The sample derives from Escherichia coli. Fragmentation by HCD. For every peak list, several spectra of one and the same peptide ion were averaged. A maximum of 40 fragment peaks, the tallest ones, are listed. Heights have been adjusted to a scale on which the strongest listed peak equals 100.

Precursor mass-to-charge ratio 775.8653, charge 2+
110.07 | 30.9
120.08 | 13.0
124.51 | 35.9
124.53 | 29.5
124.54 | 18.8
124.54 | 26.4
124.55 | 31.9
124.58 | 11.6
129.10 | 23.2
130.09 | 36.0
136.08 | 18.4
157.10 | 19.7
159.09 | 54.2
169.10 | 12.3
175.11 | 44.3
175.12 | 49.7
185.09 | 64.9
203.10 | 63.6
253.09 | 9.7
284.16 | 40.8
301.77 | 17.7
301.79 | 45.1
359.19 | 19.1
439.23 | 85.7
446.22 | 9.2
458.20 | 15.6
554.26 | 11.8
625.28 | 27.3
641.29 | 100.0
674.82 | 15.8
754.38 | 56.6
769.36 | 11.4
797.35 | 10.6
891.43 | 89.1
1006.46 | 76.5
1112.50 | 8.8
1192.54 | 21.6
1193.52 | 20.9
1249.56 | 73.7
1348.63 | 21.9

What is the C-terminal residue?
Arginine, symbol R.

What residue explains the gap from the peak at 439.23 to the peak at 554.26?
Gap of 115.03 observed, consistent with residue mass 115.03 for aspartate (D).

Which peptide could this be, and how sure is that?
TTVGWDHISDYTR
Conf.: 99%
Lower-ranked matches: none found

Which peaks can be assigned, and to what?
110.07: H immonium, 129.10: int. VG-28, 136.08: Y immonium, 157.10: int. VG, 159.09: W immonium, 175.11: a2, 175.12: y1, 185.09: b2-18, 203.10: b2, 253.09: int. DH, 284.16: b3-18, 359.19: b4, 439.23: y3, 446.22: y7^2, 458.20: int. VGWD, 554.26: y4, 625.28: y10^2, 641.29: y5, 674.82: y11^2, 754.38: y6, 769.36: a7, 797.35: b7, 891.43: y7, 1006.46: y8, 1112.50: b10, 1192.54: y9, 1193.52: y9 M+1, 1249.56: y10, 1348.63: y11

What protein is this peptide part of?
Uncharacterized protein YddB (yddB, P31827), residues 335 to 347.

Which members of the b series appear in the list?
b2, b4, b7 and b10.

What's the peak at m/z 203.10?
Assignment for m/z 203.10: b2, i.e. the first 2 residues (TT), charge 1+.